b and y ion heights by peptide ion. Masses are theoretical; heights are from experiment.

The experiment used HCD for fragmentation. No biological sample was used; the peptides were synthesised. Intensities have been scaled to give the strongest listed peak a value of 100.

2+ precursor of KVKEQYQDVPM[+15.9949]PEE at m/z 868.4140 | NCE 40
148.060	5	y1
228.171	9	b2
277.103	12	y2
356.266	5	b3
374.156	100	y3
485.308	3	b4
510.261	4	b8++
521.191	4	y4
613.367	6	b5
618.244	9	y5
776.430	7	b6
904.489	5	b7
1019.516	13	b8
1118.584	10	b9
1215.637	3	b10

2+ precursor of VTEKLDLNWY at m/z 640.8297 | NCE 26
182.081	28	y1
201.123	16	b2
330.166	1	b3
368.160	29	y2
400.232	1	b7++
457.253	7	b8++
458.261	3	b4
482.203	4	y3
550.293	16	b9++
571.345	6	b5
591.295	1	y9++
595.287	1	y4
686.372	10	b6
799.456	19	b7
823.398	1	y6
913.499	100	b8
951.493	4	y7
1080.536	15	y8
1099.578	21	b9
1181.584	8	y9

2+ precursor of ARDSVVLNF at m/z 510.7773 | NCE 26
166.086	52	y1
280.129	33	y2
314.674	5	b6++
371.216	6	b7++
393.213	6	y3
428.238	5	b8++
475.259	1	y8++
492.282	2	y4
529.273	25	b5
628.341	100	b6
741.425	81	b7
855.468	39	b8

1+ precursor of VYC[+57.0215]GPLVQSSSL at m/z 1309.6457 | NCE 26
521.257	10	y5
620.325	9	y6
690.328	65	b6
789.396	100	b7
830.462	30	y8
887.483	36	y9
917.455	36	b8
1004.487	18	b9
1047.514	27	y10

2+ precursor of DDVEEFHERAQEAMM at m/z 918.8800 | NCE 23
150.058	2	y1
281.099	5	y2
330.130	2	b3
459.172	3	b4
481.179	3	y4
588.215	6	b5
678.794	10	b11++
689.798	3	y11++
735.283	3	b6
743.316	32	b12++
754.319	6	y12++
778.834	100	b13++
803.853	20	y13++
836.375	8	y7
844.354	72	b14++
872.342	6	b7
965.418	8	y8
1001.385	3	b8
1102.477	8	y9
1157.486	3	b9
1228.523	3	b10
1249.545	4	y10
1356.582	3	b11

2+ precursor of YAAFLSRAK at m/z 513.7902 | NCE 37
147.113	6	y1
218.150	3	y2
235.108	93	b2
287.687	2	y5++
306.145	25	b3
361.221	13	y6++
374.251	4	y3
396.740	8	y7++
432.259	6	y8++
453.213	2	b4
461.283	44	y4
574.367	72	y5
721.436	66	y6
792.473	100	y7
809.430	2	b7
863.510	42	y8

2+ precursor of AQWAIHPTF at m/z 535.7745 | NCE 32
166.086	43	y1
200.103	98	b2
267.134	9	y2
364.187	46	y3
386.182	11	b3
457.219	12	b4
501.246	30	y4
614.330	9	y5
685.367	40	y6
871.446	100	y7

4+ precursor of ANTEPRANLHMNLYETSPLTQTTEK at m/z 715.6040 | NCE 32
147.113	14	y1
186.087	9	b2
276.155	4	y2
287.135	4	b3
354.182	2	y6++
377.203	10	y3
450.551	2	b12+++
459.251	78	y8++
478.251	20	y4
502.767	7	y9++
552.781	17	b10++
553.290	13	y10++
606.309	17	y5
618.301	17	b11++
619.297	6	b16+++
669.335	8	y17+++
675.323	80	b12++
707.349	100	y18+++
707.357	100	y6
731.865	99	b13++
740.369	3	b7
813.396	41	b14++
815.413	3	y21+++
820.441	36	y7
854.411	4	b8
858.427	3	y22+++
877.918	50	b15++
878.427	44	y15++
917.494	87	y8
928.441	12	b16++
967.496	15	b9
971.957	7	b17++
1003.499	3	y17++
1004.526	12	y9
1104.554	11	b10
1105.573	12	y10
1234.616	2	y11
1235.595	9	b11

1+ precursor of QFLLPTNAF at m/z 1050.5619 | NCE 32
276.134	43	b2
351.166	16	y3
389.218	85	b3
502.302	12	b4
549.267	100	y5
662.351	15	y6

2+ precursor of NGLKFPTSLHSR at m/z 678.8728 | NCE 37
172.072	32	b2
175.119	50	y1
285.156	32	b3
399.210	8	y3
399.217	8	y7++
560.319	13	b5
599.326	4	y5
621.851	4	y11++
700.374	6	y6
797.426	100	y7
944.495	62	y8
1072.590	28	y9
1095.595	4	b10

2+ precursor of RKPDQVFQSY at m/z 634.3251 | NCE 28
182.081	48	y1
269.113	73	y2
285.203	22	b2
313.174	3	b5++
362.709	18	b6++
382.256	1	b3
397.172	24	y3
436.243	22	b7++
497.283	48	b4
500.272	73	b8++
543.788	52	b9++
625.342	61	b5
643.309	2	y5
724.410	90	b6
771.367	6	y6
871.478	100	b7
983.447	6	y8
999.537	70	b8
1086.569	11	b9